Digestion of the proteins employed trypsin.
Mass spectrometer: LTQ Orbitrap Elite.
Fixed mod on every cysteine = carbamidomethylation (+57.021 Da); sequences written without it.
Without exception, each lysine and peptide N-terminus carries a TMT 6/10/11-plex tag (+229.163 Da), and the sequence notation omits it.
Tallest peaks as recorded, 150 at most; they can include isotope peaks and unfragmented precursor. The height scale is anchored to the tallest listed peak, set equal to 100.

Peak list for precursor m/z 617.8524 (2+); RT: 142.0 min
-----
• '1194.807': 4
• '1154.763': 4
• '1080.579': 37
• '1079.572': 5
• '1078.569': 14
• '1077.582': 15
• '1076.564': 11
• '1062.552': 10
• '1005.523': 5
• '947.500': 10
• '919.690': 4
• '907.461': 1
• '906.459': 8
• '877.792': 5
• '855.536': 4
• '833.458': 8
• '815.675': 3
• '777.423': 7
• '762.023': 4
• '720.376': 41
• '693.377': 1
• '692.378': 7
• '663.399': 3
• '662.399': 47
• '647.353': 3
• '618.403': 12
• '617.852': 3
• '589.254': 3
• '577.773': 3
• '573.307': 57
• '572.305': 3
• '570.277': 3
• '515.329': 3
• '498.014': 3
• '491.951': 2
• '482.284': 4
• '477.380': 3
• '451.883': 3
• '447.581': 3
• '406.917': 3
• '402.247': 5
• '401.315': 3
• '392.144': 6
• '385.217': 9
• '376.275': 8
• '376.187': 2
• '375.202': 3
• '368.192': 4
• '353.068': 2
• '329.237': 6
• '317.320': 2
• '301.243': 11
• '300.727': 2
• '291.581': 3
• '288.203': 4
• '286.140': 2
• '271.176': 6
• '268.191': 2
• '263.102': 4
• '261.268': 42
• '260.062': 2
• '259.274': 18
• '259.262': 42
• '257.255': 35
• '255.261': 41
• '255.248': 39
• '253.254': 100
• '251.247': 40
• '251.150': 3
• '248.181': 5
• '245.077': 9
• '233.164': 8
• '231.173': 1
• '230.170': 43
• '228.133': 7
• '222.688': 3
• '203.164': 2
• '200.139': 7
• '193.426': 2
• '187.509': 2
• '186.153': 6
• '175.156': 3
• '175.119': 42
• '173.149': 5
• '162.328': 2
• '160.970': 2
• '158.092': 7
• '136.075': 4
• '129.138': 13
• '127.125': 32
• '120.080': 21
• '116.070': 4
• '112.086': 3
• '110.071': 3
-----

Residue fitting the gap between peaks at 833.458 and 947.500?
The spacing of 114.042 matches asparagine (N), whose residue mass is 114.043.

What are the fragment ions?
175.119 = y1 +R, 288.203 = y2 +L, 402.247 = y3 +N, 515.329 = y4 +L, 662.399 = y5 +F, 777.423 = y6 +D, 906.459 = y7 +E, 329.237 = b1 +V, 573.307 = b3 +ED, 720.376 = b4 +F, 833.458 = b5 +L, 947.500 = b6 +N, 158.092 = y1-NH3, 271.176 = y2-NH3, 385.217 = y3-NH3, 301.243 = a1, 692.378 = a4, 617.852 = precursor++, 375.202 = int. FLN, 376.187 = int. DFL, 392.144 = int. EDF, 112.086 = R-NH3 immonium, 120.080 = F immonium, 230.170 = whole tag, 127.125 = tag reporter, 129.138 = tag reporter, 231.173 = whole tag iso1, 663.399 = y5 iso1, 693.377 = a4 iso1, 907.461 = y7 iso1

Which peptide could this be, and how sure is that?
VEDFLNLR
How sure: confident
Alternatives: none

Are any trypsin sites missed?
Count: 0.

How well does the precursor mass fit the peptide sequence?
That is an error of -1.4 ppm, since the calculated m/z is 617.8533.

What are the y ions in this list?
y1, y2, y3, y4, y5, y6 and y7.

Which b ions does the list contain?
b1, b3, b4, b5 and b6.